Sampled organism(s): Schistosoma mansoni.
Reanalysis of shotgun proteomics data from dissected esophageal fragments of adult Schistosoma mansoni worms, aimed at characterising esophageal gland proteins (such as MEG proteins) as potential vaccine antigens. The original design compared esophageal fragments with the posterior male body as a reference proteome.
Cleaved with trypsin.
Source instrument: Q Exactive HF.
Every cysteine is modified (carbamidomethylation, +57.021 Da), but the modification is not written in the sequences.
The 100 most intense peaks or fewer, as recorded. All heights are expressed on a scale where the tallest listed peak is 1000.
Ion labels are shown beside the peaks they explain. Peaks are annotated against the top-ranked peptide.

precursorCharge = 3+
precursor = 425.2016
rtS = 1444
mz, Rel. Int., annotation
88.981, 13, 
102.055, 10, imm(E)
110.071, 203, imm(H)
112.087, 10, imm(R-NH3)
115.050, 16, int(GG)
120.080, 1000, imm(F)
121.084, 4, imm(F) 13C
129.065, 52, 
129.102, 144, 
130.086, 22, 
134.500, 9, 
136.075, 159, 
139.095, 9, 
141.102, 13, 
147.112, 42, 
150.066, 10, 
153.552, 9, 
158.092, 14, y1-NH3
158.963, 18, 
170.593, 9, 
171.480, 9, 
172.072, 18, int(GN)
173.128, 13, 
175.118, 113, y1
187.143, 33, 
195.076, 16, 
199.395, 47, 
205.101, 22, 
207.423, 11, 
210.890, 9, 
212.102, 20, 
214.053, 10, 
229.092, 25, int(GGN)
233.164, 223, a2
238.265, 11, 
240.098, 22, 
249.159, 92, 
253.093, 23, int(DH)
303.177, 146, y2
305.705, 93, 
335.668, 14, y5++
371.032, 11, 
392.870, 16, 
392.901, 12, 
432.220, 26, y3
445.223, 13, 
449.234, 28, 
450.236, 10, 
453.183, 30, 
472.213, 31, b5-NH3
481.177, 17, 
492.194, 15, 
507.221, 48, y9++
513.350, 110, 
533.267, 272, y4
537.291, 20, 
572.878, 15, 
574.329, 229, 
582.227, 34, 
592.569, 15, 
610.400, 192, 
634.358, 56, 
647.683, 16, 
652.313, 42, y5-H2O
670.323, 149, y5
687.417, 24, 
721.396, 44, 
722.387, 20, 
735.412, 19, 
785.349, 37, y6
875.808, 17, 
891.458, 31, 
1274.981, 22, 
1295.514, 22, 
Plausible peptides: {"FLGGNDHTEQR": 0.99}
Formula: C53H80N18O19
Bond coverage: 7 of 10
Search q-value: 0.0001
Protein: Putative troponin I (G4VJ45)
Precursor neutral mass: 1272.583 Da
Order not fixed by the main ion series: F1-L2, G3-N5